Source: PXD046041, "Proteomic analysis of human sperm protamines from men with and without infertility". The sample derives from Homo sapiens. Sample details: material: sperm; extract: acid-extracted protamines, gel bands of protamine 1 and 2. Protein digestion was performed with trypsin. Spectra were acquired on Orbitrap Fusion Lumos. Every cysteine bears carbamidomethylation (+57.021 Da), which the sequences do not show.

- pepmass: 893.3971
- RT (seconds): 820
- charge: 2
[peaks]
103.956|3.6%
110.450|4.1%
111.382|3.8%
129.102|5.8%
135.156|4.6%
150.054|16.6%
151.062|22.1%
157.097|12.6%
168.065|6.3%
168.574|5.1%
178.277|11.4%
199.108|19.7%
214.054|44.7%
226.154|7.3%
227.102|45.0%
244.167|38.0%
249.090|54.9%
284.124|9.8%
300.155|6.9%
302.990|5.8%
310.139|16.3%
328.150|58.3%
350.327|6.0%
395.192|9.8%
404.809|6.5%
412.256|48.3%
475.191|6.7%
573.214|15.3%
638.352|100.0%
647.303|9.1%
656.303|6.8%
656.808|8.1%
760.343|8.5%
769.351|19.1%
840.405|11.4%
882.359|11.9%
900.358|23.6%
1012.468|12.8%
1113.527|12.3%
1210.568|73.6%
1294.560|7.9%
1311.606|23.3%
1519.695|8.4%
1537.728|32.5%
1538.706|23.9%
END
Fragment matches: y2 +PK 244.167, y4 +PA 412.256, y6 +PQ[Deamidated] 638.352, y8 +SD 840.405, y10 +GD 1012.468, y11 +T 1113.527, y12 +P 1210.568, y13 +T 1311.606, y13^2 656.303, y15 +PE 1537.728, y15^2 769.351, b2 +TM[Oxidation] 249.090, b4 +PE 475.191, y1-18 129.102, y2-18 226.154, y13-17 1294.560, y13-18^2 647.303, y15-18 1519.695, y15-18^2 760.343, TP internal 199.108, PE internal 227.102, TPT internal 300.155, PET-18 internal 310.139, PET internal 328.150, PQ[Deamidated]PA internal 395.192, PTGDSD internal 573.214, y13^2 isotope 656.808
Peptide candidates:
* TM[Oxidation]PETPTGDSDPQ[Deamidated]PAPK, 98%
PTMs: oxidation on M2 and deamidation on Q13; Formula: C74H116N18O31S; Error: +1.2 ppm; Share of listed intensity explained: 75%; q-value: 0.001; Protein: Sperm protein associated with the nucleus on the X chromosome B1 (SPANXB1, Q9NS25)